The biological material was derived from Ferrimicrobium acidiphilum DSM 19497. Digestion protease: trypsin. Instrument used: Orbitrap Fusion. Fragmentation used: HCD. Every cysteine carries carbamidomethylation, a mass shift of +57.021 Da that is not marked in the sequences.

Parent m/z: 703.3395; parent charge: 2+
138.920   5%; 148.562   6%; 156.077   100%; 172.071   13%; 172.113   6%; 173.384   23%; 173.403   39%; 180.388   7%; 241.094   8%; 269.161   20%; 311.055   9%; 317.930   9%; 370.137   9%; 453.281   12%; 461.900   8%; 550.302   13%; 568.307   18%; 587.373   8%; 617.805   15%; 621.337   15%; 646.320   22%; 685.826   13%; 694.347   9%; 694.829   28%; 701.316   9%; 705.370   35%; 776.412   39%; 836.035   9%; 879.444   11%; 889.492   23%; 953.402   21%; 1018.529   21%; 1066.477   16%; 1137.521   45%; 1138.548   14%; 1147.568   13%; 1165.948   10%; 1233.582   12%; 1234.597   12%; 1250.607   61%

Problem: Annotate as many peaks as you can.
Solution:
156.077 → y1 +H
269.161 → y2 +L
453.281 → y4 +LA
568.307 → y5 +D
705.370 → y6 +H
776.412 → y7 +A
889.492 → y8 +L
1018.529 → y9 +E
1147.568 → y10 +E
1234.597 → y11 +S
617.805 → y11 2+
646.320 → y12 2+ +G
172.071 → b2 +NG
701.316 → b7
953.402 → b9 +HD
1066.477 → b10 +L
1137.521 → b11 +A
1250.607 → b12 +L
550.302 → y5-H2O
241.094 → b3-H2O
370.137 → b4-H2O
1233.582 → b12-NH3
694.347 → prec-H2O 2+
694.829 → prec-NH3 2+

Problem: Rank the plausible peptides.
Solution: NGSEELAHDLALH 99%

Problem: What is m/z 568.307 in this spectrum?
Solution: That's y5 at m/z 568.307, in other words the last 5 residues (DLALH), charge 1+.